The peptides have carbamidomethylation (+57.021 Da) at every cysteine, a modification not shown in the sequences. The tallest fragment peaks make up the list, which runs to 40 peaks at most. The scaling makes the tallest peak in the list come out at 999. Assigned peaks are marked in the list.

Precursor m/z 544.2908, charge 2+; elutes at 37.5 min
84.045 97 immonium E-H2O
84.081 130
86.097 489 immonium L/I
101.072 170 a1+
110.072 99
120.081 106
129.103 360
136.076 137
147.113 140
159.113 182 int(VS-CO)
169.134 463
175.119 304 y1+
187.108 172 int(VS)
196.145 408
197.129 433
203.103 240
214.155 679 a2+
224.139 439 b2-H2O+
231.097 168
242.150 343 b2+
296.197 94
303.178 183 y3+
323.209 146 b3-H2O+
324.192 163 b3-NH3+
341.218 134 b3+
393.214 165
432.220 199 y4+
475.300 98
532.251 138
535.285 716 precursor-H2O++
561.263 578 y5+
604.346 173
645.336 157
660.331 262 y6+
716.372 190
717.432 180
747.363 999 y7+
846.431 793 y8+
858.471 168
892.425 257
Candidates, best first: {"QLVSVEEAGR": "confident"}
Theoretical neutral mass: 1086.5669 Da
Explained intensity: 62%
Protein: protochlorophyllide reductase (POR, D8LBZ8)
Location: 326-335
Protein's organism: Ectocarpus siliculosus
Precursor neutral mass: 1086.567 Da
Stretches of unproven order: Q1-L2, A8-G9

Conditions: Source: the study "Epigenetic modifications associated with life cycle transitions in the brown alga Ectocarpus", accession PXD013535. Sample from Ectocarpus siliculosus. Experimental condition: strain: Ec32; material: histones from isolated nuclei; extract: acid-extracted histones, SDS-PAGE gel band, protease digest. Digested with trypsin. Acquired on Q Exactive HF-X with HCD.